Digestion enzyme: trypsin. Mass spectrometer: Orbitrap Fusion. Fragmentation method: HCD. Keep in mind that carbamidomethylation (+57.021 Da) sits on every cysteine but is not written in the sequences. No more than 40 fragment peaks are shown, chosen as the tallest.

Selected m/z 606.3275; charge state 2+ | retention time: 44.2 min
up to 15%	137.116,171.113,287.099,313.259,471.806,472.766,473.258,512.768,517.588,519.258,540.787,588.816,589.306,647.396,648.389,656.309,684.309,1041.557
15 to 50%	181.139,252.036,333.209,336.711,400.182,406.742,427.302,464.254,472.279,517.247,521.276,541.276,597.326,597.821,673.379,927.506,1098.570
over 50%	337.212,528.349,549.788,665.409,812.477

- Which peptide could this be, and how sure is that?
  LGNDFHTNK[Label:2H(4)]R[Label:13C(6)]
Confidence in the match: confident, 99%
Other contenders: -

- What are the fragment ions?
  y5 665.409; y4 528.349; y9 2+ 549.788; y6 812.477; parent-NH3 2+ 597.821; y1 181.139; y8 2+ 521.276; y6 2+ 406.742; y7 927.506; parent-H2O 2+ 597.326; b4 400.182; y9-NH3 2+ 541.276; y7 2+ 464.254; y9 1098.570; y3 427.302; y5 2+ 333.209; y8-NH3 2+ 512.768; y9-H2O 2+ 540.787; b2 171.113; GND internal 287.099; b6 684.309; y5-H2O 647.396; y2 313.259

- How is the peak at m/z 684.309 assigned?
  m/z 684.309 is assigned as b6, that is, the first 6 residues (LGNDFH), charge 1+.